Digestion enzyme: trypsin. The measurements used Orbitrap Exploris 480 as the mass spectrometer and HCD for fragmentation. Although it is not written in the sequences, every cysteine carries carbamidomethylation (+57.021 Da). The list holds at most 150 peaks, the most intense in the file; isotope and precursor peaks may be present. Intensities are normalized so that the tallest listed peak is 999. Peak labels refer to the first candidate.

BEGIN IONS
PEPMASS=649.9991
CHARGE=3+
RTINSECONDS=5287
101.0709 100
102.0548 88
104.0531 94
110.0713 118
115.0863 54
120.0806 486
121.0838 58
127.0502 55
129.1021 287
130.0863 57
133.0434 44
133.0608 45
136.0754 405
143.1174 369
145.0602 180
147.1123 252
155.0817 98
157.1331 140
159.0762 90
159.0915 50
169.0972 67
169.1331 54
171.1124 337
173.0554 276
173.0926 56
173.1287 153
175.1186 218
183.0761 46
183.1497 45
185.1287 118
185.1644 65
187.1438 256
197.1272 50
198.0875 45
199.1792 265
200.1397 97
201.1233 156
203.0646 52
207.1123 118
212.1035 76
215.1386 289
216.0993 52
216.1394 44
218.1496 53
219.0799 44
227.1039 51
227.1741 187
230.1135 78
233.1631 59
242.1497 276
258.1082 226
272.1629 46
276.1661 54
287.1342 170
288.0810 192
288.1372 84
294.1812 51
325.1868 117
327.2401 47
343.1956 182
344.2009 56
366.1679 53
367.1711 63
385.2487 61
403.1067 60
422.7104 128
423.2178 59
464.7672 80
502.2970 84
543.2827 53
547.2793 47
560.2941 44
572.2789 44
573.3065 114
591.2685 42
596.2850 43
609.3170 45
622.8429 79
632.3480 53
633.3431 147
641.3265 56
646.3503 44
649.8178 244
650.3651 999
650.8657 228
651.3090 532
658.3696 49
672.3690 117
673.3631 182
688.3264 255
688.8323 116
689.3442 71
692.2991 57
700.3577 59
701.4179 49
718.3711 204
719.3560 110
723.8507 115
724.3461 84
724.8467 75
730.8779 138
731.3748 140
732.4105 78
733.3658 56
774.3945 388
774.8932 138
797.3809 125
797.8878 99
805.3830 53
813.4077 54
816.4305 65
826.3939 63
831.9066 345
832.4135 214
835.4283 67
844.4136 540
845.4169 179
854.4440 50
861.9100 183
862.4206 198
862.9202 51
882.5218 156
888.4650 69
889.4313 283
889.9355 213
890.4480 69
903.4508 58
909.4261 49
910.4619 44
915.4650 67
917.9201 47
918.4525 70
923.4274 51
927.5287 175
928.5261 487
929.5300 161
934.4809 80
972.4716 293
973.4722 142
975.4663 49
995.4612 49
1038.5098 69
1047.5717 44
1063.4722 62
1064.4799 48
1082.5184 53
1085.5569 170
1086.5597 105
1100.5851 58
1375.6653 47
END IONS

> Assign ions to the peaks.
175.1186 is y1+; 692.2991 is y5+; 805.3830 is y6+; 1063.4722 is y8+; 596.2850 is y9++; 1375.6653 is y11+; 688.3264 is y11++; 723.8507 is y12++; 797.3809 is y13++; 889.4313 is y15++; 171.1124 is b2+; 242.1497 is b3+; 502.2970 is b5+; 287.1342 is y2-NH3+; 143.1174 is a2+; 101.0709 is Q immonium; 102.0548 is E immonium; 104.0531 is M immonium; 120.0806 is F immonium; 121.0838 is F immonium isotope; 688.8323 is y11++ isotope; 724.3461 is y12++ isotope; 724.8467 is y12++ 2nd isotope; 797.8878 is y13++ isotope; 889.9355 is y15++ isotope; 1064.4799 is y8+ isotope

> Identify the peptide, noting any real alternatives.
- AVALFAPSKEELQEMER [high, 99%]

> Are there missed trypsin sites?
1, on the C-terminal side of K9.

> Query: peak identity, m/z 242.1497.
What appears at m/z 242.1497 is b3+, namely the first 3 residues (AVA), charge 1+.

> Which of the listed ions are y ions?
y1, y5, y6, y8, y9, y11, y12, y13 and y15.